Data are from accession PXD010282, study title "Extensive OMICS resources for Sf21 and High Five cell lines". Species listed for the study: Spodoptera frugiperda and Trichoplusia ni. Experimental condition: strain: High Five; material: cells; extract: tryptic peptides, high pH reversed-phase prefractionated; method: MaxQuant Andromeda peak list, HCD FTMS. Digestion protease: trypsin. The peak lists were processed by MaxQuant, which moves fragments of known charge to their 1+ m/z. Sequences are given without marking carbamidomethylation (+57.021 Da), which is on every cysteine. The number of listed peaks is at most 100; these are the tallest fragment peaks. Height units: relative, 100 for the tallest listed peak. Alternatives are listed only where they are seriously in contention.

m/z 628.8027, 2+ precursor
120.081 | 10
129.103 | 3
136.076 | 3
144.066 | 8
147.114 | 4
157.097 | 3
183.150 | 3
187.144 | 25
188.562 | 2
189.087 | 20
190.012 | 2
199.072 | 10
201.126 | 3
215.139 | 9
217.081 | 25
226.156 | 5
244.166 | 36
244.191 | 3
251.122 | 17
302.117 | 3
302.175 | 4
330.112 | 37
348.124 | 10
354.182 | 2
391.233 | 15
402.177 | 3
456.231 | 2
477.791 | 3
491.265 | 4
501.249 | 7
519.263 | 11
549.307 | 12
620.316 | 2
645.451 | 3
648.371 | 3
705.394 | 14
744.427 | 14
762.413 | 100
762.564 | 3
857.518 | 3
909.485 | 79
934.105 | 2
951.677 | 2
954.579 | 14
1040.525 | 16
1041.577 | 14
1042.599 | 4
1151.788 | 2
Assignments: y8 at 762.413 | y9 at 909.485 | b3-H2O at 330.112 | y2 at 244.166 | b2 at 217.081 | a2 at 189.087 | y10 at 1040.525 | y3 at 391.233 | y7 at 705.394 | y5 at 549.307 | b2-H2O at 199.072 | imm(F) at 120.081 | b3 at 348.124 | y2-H2O at 226.156 | y1 at 147.114 | y1-H2O at 129.103 | y6 at 648.371 | int(GV) at 157.097
Candidate: DTMFGGVSAFPK
Confidence: very high, 99%
Chemical formula: C57H85N13O17S
Precursor error: +0.1 ppm
Explained intensity: 69%
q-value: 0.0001
Order not fixed by the main ion series: D1-T2, S8-A9